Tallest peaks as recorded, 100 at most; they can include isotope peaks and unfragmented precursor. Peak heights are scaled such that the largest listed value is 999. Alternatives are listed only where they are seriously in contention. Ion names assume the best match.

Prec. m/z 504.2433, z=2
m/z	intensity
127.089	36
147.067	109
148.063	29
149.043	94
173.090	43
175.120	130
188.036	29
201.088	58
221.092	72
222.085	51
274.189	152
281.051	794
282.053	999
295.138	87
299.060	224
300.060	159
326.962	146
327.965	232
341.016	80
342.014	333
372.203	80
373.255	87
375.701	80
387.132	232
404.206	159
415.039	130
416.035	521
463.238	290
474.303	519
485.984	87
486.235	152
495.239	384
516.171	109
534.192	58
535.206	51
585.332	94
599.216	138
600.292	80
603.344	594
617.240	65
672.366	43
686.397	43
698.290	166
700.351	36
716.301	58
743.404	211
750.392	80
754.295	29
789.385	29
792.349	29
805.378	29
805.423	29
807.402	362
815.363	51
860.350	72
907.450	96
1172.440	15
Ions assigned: y1 +R 175.12, y2 +V 274.19, y3 +V 373.26, y4 +T 474.30, y5 +E 603.34, y6 +M[+15.9949] 750.39, y6++ 375.70, y7 +G 807.40, y7++ 404.21, b2 +EA 201.09, b5 +GM[+15.9949]E 534.19, y5-H2O 585.33, y7-CH4SO 743.40, y7-H2O 789.39, b4-H2O 387.13, b5-H2O 516.17, b7-H2O 716.30, b8-H2O 815.36, a2 173.09, precursor-H2O++ 495.24
Sequences that fit:
  EAGM[+15.9949]ETVVR 99%
PTMs: oxidation on M4 | Chemical formula: C40H70N12O16S | Theoretical neutral mass: 1006.4753 Da | Matched intensity: 38% | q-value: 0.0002

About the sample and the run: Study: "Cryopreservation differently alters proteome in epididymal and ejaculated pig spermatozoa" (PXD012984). Species: Sus scrofa domesticus. Protease used: trypsin. Note that the instrument was TripleTOF 5600.